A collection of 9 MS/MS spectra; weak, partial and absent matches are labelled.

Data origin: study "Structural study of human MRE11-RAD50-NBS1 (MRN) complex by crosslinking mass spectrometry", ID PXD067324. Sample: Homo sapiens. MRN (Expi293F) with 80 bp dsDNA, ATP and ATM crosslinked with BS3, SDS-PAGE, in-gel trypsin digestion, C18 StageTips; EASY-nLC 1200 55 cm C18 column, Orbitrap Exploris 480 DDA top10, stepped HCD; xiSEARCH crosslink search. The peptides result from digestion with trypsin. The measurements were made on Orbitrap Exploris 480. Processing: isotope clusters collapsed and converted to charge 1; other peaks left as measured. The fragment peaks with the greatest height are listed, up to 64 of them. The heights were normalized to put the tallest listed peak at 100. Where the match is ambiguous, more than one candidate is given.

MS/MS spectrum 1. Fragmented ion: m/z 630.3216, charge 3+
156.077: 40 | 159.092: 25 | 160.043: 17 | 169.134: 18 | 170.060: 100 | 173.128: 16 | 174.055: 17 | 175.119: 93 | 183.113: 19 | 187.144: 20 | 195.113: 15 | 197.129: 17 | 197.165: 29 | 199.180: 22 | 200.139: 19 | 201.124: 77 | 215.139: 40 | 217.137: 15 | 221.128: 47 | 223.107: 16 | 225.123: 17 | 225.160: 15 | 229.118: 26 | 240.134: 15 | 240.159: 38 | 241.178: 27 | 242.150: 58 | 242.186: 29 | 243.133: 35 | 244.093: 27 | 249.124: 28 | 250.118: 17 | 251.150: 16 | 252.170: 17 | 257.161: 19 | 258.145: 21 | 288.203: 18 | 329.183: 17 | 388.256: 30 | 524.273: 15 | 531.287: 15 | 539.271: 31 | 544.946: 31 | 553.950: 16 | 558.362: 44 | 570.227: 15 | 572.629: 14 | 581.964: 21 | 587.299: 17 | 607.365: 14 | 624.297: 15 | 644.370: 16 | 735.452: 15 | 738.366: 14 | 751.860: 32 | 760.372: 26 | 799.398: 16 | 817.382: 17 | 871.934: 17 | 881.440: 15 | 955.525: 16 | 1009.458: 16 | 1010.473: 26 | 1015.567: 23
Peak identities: none made
Putative IDs: none found

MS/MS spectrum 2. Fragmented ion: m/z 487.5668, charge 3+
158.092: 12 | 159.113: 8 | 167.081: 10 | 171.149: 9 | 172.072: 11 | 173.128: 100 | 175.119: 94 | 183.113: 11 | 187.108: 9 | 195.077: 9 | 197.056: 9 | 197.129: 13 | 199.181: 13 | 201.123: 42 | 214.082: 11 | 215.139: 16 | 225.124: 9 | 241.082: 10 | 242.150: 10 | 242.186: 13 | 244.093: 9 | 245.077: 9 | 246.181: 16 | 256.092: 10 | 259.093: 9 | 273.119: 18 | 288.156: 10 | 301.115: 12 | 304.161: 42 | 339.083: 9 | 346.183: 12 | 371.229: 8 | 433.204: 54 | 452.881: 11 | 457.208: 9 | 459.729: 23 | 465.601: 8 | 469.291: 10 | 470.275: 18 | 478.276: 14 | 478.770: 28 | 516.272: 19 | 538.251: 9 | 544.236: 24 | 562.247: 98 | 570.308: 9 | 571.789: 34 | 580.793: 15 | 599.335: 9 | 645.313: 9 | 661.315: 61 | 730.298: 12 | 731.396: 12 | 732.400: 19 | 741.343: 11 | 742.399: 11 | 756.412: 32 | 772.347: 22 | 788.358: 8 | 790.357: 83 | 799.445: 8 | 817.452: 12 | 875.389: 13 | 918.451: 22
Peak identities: 175.119 [y1+ +R] | 304.161 [y2+ +E] | 433.204 [y3+ +E] | 562.247 [y4+ +E] | 661.315 [y5+ +V] | 790.357 [y6+ +E] | 918.451 [y7+ +K] | 459.729 [y7++] | 516.272 [y8++ +L] | 580.793 [y9++ +E] | 645.313 [y10++ +E] | 172.072 [b1+ +(cam)-N] | 301.115 [b2+ +E] | 158.092 [y1-NH3+] | 544.236 [y4-H2O+] | 772.347 [y6-H2O+] | 571.789 [y9-H2O++] | 273.119 [a2+] | 241.082 [int EE-H2O] | 242.186 [int LK] | 259.093 [int EE] | 371.229 [int ELK]
Putative IDs:
1. (cam)-NEELKEVEEER - very likely

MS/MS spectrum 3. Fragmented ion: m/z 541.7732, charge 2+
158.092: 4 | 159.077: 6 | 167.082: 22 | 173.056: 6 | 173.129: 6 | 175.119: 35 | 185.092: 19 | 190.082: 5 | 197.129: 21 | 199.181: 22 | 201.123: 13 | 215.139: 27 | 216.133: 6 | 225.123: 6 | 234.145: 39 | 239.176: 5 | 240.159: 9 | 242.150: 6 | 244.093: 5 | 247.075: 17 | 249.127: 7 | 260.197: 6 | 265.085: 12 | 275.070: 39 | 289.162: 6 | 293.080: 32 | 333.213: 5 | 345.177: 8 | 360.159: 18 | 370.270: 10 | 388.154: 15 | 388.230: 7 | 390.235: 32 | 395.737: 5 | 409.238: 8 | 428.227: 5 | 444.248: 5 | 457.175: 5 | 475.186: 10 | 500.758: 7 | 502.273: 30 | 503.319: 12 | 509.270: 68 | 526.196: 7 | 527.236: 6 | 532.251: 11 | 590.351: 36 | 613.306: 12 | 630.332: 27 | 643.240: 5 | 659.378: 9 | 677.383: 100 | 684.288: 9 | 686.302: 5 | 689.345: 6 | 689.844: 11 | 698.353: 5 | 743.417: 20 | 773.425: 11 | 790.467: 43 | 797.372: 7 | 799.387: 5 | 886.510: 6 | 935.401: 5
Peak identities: 234.145 [y2+ +SK] | 333.213 [y3+ +V] | 390.235 [y4+ +G] | 503.319 [y5+ +L] | 590.351 [y6+ +S] | 677.383 [y7+ +S] | 790.467 [y8+ +I] | 395.737 [y8++] | 293.080 [b2+ +EM(diox)] | 216.133 [y2-H2O+] | 659.378 [y7-H2O+] | 275.070 [b2-H2O+] | 388.154 [b3-H2O+] | 475.186 [b4-H2O+] | 265.085 [a2+] | 173.129 [int IS-CO] | 201.123 [int IS] | 345.177 [int SSLG]
Putative IDs:
1. EM(diox)ISSLGVSK - very likely

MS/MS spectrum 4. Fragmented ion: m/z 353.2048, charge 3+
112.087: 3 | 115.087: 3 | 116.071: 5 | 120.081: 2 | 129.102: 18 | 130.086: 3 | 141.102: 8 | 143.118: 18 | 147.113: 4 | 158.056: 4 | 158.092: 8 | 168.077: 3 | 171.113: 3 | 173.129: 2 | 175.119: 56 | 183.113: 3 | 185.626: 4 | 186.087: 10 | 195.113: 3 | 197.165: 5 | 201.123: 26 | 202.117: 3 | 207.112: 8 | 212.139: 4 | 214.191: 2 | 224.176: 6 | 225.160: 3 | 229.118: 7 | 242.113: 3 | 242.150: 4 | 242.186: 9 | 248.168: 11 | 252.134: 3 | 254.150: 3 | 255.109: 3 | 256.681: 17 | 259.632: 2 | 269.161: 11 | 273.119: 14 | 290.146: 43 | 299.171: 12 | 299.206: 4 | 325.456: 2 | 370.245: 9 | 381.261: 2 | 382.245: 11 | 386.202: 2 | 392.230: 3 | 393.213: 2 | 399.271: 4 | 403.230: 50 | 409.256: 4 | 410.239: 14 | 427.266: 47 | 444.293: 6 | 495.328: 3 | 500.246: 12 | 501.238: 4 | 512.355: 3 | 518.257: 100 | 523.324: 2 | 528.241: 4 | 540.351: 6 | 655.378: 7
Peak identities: 175.119 [y1+ +R] | 290.146 [y2+ +D] | 403.230 [y3+ +L] | 202.117 [y3++] | 518.257 [y4+ +D] | 259.632 [y4++] | 242.186 [b2+ +KL] | 370.245 [b3+ +Q] | 185.626 [b3++] | 427.266 [b4+ +G] | 540.351 [b5+ +I] | 655.378 [b6+ +D] | 158.092 [y1-NH3+] | 273.119 [y2-NH3+] | 386.202 [y3-NH3+] | 500.246 [y4-H2O+] | 224.176 [b2-H2O+] | 225.160 [b2-NH3+] | 409.256 [b4-H2O+] | 410.239 [b4-NH3+] | 523.324 [b5-NH3+] | 214.191 [a2+] | 399.271 [a4+] | 512.355 [a5+] | 143.118 [int GI-CO] | 171.113 [int GI] | 186.087 [int QG] | 201.123 [int ID-CO] | 229.118 [int ID] | 242.150 [int LQ] | 299.171 [int LQG] | 112.087 [imm. R-NH3]
Putative IDs:
1. KLQGIDLDR - near certain
Cleavage: one end was not made by the enzyme

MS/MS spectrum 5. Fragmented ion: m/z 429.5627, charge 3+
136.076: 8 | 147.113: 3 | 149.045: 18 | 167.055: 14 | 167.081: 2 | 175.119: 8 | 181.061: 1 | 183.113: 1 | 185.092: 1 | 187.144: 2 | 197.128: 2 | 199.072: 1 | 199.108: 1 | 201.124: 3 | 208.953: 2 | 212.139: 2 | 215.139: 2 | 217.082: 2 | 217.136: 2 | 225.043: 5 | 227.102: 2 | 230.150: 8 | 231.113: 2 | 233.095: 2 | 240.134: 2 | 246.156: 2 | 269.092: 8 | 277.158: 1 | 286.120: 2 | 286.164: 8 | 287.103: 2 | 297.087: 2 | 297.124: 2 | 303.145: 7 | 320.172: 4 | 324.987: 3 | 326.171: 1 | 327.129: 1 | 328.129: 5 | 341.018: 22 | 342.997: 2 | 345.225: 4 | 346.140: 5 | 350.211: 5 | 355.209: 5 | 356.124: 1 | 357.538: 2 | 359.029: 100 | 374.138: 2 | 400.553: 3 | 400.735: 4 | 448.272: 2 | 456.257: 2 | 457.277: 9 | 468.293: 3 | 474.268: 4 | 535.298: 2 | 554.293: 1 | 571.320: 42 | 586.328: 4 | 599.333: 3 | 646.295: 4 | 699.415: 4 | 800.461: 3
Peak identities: 175.119 [y1+ +R] | 246.156 [y2+ +A] | 345.225 [y3+ +V] | 474.268 [y4+ +E] | 571.320 [y5+ +P] | 286.164 [y5++] | 699.415 [y6+ +K] | 350.211 [y6++] | 800.461 [y7+ +T] | 400.735 [y7++] | 457.277 [y8++ +L] | 586.328 [y10++ +E(-h2o)F] | 374.138 [b3+ +DE(-h2o)F] | 456.257 [y4-H2O+] | 554.293 [y5-NH3+] | 277.158 [y5-H2O++] | 448.272 [y8-H2O++] | 356.124 [b3-H2O+] | 199.072 [a2+] | 346.140 [a3+] | 326.171 [int PEV]
Putative IDs:
1. DE(-h2o)FLTKPEVAR - likely
2. D(-h2o)EFLTKPEVAR - long shot

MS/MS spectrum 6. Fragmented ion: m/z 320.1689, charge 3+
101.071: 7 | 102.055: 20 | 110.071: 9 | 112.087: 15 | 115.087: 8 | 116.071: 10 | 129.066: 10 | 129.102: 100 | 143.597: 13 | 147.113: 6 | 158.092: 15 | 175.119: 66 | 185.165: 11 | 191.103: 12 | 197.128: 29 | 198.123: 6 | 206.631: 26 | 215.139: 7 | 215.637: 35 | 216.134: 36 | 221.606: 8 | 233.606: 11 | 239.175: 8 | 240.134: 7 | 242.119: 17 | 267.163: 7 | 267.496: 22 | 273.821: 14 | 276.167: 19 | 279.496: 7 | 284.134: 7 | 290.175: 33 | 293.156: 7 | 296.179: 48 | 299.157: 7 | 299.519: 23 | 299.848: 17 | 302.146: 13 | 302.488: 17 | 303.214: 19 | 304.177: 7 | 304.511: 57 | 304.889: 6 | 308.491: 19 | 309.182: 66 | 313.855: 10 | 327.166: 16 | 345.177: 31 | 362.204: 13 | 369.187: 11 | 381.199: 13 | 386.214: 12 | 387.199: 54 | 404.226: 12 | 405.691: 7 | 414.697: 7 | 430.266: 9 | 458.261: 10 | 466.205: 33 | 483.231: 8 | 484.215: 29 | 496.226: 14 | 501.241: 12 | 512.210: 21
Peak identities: 175.119 [y1+ +R] | 276.167 [y2+ +T] | 404.226 [y3+ +Q] | 501.241 [y4+ +N(-nh3)] | 216.134 [b2+ +SK] | 345.177 [b3+ +E] | 458.261 [b4+ +I] | 158.092 [y1-NH3+] | 386.214 [y3-H2O+] | 387.199 [y3-NH3+] | 483.231 [y4-H2O+] | 484.215 [y4-NH3+] | 242.119 [y4-H2O++] | 198.123 [b2-H2O+] | 327.166 [b3-H2O+] | 430.266 [a4+] | 101.071 [imm. Q] | 102.055 [imm. E] | 112.087 [imm. R-NH3]
Putative IDs:
1. SKEIN(-nh3)QTR - likely

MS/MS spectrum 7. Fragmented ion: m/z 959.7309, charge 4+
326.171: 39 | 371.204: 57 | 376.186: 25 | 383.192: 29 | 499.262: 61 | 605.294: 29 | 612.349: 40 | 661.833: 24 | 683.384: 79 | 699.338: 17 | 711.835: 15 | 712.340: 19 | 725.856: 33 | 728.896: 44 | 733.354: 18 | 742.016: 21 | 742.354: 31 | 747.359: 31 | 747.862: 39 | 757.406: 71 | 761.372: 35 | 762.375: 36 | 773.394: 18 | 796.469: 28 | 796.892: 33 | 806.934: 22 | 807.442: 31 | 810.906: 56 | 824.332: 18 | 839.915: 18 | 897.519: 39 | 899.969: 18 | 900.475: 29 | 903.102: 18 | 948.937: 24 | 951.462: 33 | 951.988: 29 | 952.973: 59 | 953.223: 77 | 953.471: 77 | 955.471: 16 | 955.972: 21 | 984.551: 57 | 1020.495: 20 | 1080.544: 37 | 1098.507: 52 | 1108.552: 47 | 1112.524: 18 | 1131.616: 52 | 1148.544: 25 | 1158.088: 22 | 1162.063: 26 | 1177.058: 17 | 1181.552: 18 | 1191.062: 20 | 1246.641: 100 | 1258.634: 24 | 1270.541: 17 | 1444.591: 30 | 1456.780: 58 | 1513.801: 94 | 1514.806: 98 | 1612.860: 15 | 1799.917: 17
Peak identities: 371.204 [y3+ +HSK] | 499.262 [y4+ +Q] | 612.349 [y5+ +I] | 683.384 [y6+ +A] | 796.469 [y7+ +I] | 897.519 [y8+ +T] | 984.551 [y9+ +S] | 1131.616 [y10+ +F] | 1246.641 [y11+ +D] | 1456.780 [y13+ +PI] | 728.896 [y13++] | 1513.801 [y14+ +G] | 757.406 [y14++] | 1612.860 [y15+ +V] | 806.934 [y15++] | 899.969 [y17++ +GE] | 1108.552 [y21++] | 1158.088 [y22++ +V] | 725.856 [b13++] | 761.372 [b14++ +A] | 810.906 [b15++ +V] | 1112.524 [b21++] | 742.016 [b21+++] | 1162.063 [b22++ +V] | 951.462 [b27+++] | 1181.552 [b23-H2O++] | 955.471 [parent-NH3++++] | 326.171 [int PID] | 376.186 [int IDF] | 383.192 [int EVGP] | 742.354 [b21+++ isotope] | 807.442 [y15++ isotope] | 900.475 [y17++ isotope] | 1514.806 [y14+ isotope]
Putative IDs:
1. M(ox)AINHTGEKEVLE(-h2o)AVGSC(cam)LGEVGPIDFSTIAIQHSK - long shot
2. M(ox)AINHTGE(-h2o)KEVLEAVGSC(cam)LGEVGPIDFSTIAIQHSK - long shot
3. M(ox)AINHTGEKE(-h2o)VLEAVGSC(cam)LGEVGPIDFSTIAIQHSK - long shot
4. M(ox)AINHT(-h2o)GEKEVLEAVGSC(cam)LGEVGPIDFSTIAIQHSK - long shot

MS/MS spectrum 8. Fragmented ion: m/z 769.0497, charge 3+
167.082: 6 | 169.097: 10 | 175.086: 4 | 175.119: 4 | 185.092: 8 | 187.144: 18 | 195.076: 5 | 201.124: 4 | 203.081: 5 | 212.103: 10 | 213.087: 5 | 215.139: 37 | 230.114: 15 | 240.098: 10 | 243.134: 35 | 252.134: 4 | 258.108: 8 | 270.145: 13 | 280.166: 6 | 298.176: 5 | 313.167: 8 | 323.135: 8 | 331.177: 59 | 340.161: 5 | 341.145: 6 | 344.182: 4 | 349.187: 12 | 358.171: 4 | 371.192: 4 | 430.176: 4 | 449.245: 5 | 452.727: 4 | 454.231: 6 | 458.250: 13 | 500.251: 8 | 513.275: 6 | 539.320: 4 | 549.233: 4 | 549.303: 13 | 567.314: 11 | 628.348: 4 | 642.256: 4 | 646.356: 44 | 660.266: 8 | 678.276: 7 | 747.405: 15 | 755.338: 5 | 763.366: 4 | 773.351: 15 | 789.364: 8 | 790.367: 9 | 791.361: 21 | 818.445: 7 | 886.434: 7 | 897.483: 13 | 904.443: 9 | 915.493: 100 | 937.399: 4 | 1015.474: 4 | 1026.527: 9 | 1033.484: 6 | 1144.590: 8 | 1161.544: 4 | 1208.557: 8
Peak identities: 349.187 [y2+ +W(ox)K] | 549.303 [y4+ +SL] | 646.356 [y5+ +P] | 747.405 [y6+ +T] | 818.445 [y7+ +A] | 915.493 [y8+ +P] | 458.250 [y8++] | 1144.590 [y10+ +TQ] | 243.134 [b2+ +IE] | 344.182 [b3+ +T] | 678.276 [b6+ +SC(cam)S] | 791.361 [b7+ +L] | 904.443 [b8+ +L] | 1033.484 [b9+ +E] | 1161.544 [b10+ +Q] | 331.177 [y2-H2O+] | 628.348 [y5-H2O+] | 897.483 [y8-H2O+] | 449.245 [y8-H2O++] | 1026.527 [y9-NH3+] | 513.275 [y9-H2O++] | 660.266 [b6-H2O+] | 773.351 [b7-H2O+] | 886.434 [b8-H2O+] | 1015.474 [b9-H2O+] | 215.139 [a2+] | 763.366 [a7+] | 167.082 [int PS-H2O] | 169.097 [int PA] | 185.092 [int PS] | 201.124 [int SL] | 212.103 [int QT-H2O] | 230.114 [int QT] | 240.098 [int EQ-H2O] | 252.134 [int PAT-H2O] | 258.108 [int EQ] | 270.145 [int PAT] | 280.166 [int PSL-H2O] | 298.176 [int PSL] | 340.161 [int QTQ-H2O] | 358.171 [int QTQ] | 371.192 [int LEQ] | 454.231 [int PATPS] | 500.251 [int PSLW(ox)] | 567.314 [int PATPSL]
Putative IDs:
1. IETSC(cam)SLLEQTQPATPSLW(ox)K - likely

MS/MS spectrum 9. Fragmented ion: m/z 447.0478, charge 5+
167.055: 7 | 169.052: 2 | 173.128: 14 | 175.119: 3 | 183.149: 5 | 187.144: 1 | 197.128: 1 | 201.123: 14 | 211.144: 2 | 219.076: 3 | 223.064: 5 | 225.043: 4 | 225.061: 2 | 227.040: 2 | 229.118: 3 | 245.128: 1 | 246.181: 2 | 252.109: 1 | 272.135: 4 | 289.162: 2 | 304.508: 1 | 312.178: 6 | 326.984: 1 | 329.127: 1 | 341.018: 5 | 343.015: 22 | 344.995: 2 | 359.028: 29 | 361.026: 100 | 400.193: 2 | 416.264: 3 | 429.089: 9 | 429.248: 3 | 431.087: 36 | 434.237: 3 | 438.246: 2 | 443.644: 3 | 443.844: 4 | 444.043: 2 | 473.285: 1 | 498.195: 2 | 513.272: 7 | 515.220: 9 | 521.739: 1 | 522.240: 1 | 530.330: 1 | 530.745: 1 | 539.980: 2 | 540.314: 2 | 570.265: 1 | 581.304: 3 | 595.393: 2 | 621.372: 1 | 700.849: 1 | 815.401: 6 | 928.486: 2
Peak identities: 246.181 [y2+ +VK] | 173.128 [y3++ +V] | 595.393 [y5+ +LH] | 416.264 [y7++ +HV] | 473.285 [y8++ +N] | 539.980 [y13+++] | 272.135 [b2+ +RD] | 400.193 [b3+ +Q] | 515.220 [b4+ +D] | 530.745 [b8++] | 700.849 [b11++ +ILN] | 498.195 [b4-NH3+] | 521.739 [b8-H2O++] | 443.644 [parent-NH3^5] | 443.844 [parent-NH3^5 isotope] | 444.043 [parent-NH3^5 2nd isotope] | 522.240 [b8-H2O++ isotope] | 540.314 [y13+++ isotope]
Putative IDs:
1. RDQDVC(cam)K(cam)TILNHVLHVVK - toss-up